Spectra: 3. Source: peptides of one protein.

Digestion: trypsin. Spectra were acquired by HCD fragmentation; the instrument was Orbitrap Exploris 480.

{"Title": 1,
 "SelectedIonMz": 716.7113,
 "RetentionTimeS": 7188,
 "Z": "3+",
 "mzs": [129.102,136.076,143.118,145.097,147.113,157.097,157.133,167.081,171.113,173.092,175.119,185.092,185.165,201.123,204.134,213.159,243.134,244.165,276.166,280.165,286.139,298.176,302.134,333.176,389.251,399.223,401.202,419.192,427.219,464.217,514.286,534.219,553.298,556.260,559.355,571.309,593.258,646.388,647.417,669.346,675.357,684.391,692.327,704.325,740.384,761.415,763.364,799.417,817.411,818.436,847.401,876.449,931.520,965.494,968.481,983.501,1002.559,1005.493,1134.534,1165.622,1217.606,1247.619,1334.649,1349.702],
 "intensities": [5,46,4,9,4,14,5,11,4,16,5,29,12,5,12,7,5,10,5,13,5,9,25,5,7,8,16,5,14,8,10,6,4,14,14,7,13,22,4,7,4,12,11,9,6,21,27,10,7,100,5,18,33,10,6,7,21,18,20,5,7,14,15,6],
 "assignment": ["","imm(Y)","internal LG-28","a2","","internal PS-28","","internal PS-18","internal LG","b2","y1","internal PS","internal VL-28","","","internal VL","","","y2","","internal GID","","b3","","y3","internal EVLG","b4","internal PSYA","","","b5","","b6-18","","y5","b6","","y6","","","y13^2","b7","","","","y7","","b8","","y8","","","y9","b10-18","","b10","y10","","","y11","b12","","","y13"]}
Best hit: TAEVLGIDPSYAIGDSGILTR, probability 99%

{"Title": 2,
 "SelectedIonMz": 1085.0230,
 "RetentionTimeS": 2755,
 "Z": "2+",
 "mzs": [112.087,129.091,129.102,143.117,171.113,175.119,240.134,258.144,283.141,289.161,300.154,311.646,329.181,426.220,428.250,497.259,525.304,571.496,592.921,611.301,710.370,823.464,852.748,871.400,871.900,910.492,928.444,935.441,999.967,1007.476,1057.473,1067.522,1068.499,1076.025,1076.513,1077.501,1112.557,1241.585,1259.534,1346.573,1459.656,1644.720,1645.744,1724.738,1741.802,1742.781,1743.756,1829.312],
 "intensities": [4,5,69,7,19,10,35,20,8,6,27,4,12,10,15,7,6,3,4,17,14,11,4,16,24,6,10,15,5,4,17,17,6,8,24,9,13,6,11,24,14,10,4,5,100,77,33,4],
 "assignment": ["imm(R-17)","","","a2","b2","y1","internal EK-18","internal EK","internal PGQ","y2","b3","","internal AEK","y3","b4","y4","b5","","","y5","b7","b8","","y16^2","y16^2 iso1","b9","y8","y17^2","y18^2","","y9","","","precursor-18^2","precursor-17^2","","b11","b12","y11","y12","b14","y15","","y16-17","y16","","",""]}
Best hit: VAEKPGQLSSDESMVNAHNR, probability 99%

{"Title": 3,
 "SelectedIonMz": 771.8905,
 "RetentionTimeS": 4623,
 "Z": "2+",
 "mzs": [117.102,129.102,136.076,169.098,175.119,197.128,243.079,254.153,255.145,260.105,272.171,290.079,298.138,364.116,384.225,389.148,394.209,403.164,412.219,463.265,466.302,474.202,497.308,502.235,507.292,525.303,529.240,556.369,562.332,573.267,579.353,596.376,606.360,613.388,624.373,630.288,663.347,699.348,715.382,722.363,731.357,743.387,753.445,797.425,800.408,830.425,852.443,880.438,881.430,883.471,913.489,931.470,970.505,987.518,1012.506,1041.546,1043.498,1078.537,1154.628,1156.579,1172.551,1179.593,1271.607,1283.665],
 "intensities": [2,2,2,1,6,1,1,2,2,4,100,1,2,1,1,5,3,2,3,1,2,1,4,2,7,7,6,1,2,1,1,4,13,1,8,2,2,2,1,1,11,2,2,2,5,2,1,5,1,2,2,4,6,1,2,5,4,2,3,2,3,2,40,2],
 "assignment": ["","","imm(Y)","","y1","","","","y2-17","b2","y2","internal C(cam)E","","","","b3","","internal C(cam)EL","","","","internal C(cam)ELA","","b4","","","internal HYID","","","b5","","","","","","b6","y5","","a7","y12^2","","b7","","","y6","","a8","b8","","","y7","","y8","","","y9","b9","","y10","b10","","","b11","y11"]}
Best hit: VC(cam)ELAGIHYIDPR, probability 99%

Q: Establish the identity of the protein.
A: Exopolysaccharide glucosyl ketal-pyruvate-transferase (pssM, Q9FCP2, Rhizobium leguminosarum).

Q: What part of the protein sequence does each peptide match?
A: TAEVLGIDPSYAIGDSGILTR (85-105), VCELAGIHYIDPR (136-148), VAEKPGQLSSDESMVNAHNR (261-280).

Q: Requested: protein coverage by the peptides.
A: A total of 54 of 300 residues (18%).